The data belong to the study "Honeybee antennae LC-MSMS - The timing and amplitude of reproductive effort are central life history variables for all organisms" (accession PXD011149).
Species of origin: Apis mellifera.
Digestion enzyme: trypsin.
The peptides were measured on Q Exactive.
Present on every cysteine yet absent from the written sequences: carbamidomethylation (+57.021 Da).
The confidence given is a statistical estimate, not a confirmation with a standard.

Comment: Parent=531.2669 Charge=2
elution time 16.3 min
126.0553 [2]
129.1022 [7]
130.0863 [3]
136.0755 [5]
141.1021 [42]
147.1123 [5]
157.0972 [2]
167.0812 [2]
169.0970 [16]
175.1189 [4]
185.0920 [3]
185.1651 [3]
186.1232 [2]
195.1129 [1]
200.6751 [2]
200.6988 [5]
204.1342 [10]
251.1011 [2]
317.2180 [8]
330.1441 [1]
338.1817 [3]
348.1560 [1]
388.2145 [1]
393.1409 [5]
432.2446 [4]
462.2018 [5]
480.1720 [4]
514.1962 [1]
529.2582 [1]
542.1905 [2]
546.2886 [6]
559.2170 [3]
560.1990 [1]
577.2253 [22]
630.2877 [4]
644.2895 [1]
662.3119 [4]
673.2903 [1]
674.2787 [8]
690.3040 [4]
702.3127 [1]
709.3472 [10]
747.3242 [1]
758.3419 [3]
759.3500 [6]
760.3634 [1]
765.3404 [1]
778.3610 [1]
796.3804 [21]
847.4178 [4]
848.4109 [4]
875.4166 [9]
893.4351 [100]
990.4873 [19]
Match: APPSYNDLGK - 99%
Calculated monoisotopic mass: 1060.5189 Da; Mass error: +0.3 ppm; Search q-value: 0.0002; Protein match: Voltage-dependent anion-selective channel (551325, A0A7M7TFT7); Residues: 2-11; Organism: Apis mellifera; Neutral mass: 1060.519 Da; Order not shown by the fragments: none
Matched peaks:
129.10	y1-18
130.09	y1-17
136.08	Imm-Y
141.10	a2
147.11	y1
157.10	int PS-28
167.08	int PS-18
169.10	b2
185.09	int PS
186.12	y2-18
195.11	int PP
204.13	y2
251.10	int SY
317.22	y3
330.14	int PSY-18
348.16	int PSY
393.14	int YND
432.24	y4
480.17	int SYND
529.26	y5-17
546.29	y5
577.23	int PSYND
630.29	b6
674.28	int PPSYND
690.30	int PSYNDL
709.35	y6
796.38	y7
875.42	y8-18
893.44	y8
990.49	y9